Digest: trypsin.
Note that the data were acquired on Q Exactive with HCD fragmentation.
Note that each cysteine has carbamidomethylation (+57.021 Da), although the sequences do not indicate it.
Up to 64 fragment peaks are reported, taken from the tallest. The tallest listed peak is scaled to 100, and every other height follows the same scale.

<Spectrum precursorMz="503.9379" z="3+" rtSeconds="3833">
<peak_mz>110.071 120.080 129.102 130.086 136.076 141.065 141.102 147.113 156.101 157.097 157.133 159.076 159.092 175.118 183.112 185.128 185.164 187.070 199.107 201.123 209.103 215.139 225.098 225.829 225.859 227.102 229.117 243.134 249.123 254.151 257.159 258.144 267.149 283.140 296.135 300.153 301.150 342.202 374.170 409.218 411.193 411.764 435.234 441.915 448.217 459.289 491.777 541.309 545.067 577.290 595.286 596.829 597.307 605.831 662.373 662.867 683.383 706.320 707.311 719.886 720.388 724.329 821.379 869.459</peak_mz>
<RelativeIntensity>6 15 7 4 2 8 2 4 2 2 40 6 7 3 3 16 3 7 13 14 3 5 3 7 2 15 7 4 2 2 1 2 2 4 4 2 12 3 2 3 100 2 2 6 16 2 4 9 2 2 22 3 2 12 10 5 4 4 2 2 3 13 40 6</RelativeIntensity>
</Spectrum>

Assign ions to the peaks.
immonium H: 110.071
y(1)-H2O: 129.102
y(1)-NH3: 130.086
y(1): 147.113
a(2): 159.076
immonium W: 159.092
b(2): 187.070
y(2)-H2O: 257.159
y(2)-NH3: 258.144
internal SHA: 296.135
b(3): 300.153
internal IEV: 342.202
internal SHAI: 409.218
y(7)++: 435.234
y(11)+++: 441.915
y(4): 459.289
y(8)++: 491.777
y(9)++: 541.309
y(10)-H2O++: 596.829
y(10)++: 605.831
y(11)++: 662.373
y(6): 683.383
y(12)++: 719.886
y(12)++ M+1: 720.388
y(7): 869.459

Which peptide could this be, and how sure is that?
ADIEVIWSHAIQK 0.99